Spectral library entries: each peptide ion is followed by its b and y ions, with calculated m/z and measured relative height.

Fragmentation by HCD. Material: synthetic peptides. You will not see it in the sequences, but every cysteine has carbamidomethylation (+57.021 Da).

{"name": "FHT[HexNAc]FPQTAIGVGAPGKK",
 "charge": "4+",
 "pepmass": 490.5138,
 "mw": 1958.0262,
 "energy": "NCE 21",
 "peakList": [[713.430,100,"y(8)"],[285.135,56,"b(2)"],[557.341,54,"y(6)"],[826.515,31,"y(9)"],[656.409,24,"y(7)"],[357.219,22,"y(8)^2"],[413.761,22,"y(9)^2"],[612.359,21,"y(13)^2"],[685.893,18,"y(14)^2"],[499.803,15,"y(11)^2"],[429.282,14,"y(4)"],[500.319,12,"y(5)"],[449.279,5,"y(10)^2"]]}

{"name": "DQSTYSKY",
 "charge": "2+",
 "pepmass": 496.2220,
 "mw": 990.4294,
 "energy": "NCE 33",
 "peakList": [[244.093,100,"b(2)"],[748.351,83,"y(6)"],[397.208,75,"y(3)"],[310.176,62,"y(2)"],[560.271,44,"y(4)"],[182.081,41,"y(1)"],[661.319,32,"y(5)"],[331.125,10,"b(3)"]]}

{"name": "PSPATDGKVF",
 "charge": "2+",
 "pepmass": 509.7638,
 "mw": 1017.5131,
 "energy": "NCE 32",
 "peakList": [[417.721,100,"y(8)^2"],[185.092,74,"b(2)"],[834.436,63,"y(8)"],[166.086,51,"y(1)"],[666.346,33,"y(6)"],[737.383,29,"y(7)"],[921.468,29,"y(9)"],[265.155,20,"y(2)"],[450.271,18,"y(4)"],[754.373,13,"b(8)"],[569.257,10,"b(6)"],[565.298,9,"y(5)"],[461.237,7,"y(9)^2"],[353.182,6,"b(4)"]]}